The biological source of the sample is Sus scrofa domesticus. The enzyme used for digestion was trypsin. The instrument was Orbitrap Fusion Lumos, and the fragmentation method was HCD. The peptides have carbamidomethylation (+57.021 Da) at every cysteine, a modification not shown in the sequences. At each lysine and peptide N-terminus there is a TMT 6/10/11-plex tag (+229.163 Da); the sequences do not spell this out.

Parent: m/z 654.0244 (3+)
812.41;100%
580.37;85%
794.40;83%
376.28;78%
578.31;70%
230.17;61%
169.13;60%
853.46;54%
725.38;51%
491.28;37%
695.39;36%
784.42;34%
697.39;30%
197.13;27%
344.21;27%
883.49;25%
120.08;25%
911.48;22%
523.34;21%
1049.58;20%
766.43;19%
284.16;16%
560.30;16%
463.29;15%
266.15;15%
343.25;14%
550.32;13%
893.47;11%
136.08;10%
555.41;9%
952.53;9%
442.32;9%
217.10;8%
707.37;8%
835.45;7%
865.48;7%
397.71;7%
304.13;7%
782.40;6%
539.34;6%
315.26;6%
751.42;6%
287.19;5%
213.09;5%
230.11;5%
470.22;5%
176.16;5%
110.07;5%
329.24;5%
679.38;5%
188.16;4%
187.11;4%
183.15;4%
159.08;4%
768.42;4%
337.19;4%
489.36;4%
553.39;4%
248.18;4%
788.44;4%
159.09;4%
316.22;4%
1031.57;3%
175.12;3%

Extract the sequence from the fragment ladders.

Precursor m/z 654.0244 at 3+ works out to 1959.051 Da neutral mass.

y ions: C-terminus first, starting mass water plus a proton (19.018):
y1 376.28: +357.26 = K(+229.16)
y2 523.34: +147.06 = F
y3 580.37: +57.03 = G
y4 695.39: +115.02 = D
y5 766.43: +71.04 = A
y6 853.46: +87.03 = S
y7 952.53: +99.07 = V
y8 1049.58: +97.05 = P
Last y -> MH+ (whole peptide): 910.48 = a stretch of undetermined residues

The b ions, taken from the N-terminus, build up from a proton (1.007):
b1 287.19: +286.18 = G with the terminal +229.16
b2 344.21: +57.02 = G
b3 491.28: +147.07 = F
b4 578.31: +87.03 = S
b5 725.38: +147.07 = F
b6 812.41: +87.03 = S
b7 911.48: +99.07 = V

So the match is GGFSFSVPVSADGFK, and its mass works out to 1959.051 Da.

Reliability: 0.99
Matched peaks: y1 376.28, y2 523.34, y3 580.37, y4 695.39, y5 766.43, y6 853.46, y7 952.53, y8 1049.58, b1 287.19, b2 344.21, b3 491.28, b4 578.31, b5 725.38, b6 812.41, b7 911.48, y6-H2O 835.45, y8-H2O 1031.57, b4-H2O 560.30, b5-H2O 707.37, b6-H2O 794.40, b7-H2O 893.47, a2 316.22, a3 463.29, a4 550.32, a5 697.39, a6 784.42, a7 883.49, int(SA) 159.08, int(VP-CO) 169.13, int(SV) 187.11, int(VP) 197.13, int(SVP-H2O) 266.15, int(SVP) 284.16, int(PVSAD) 470.22, imm(F) 120.08, intact tag 230.17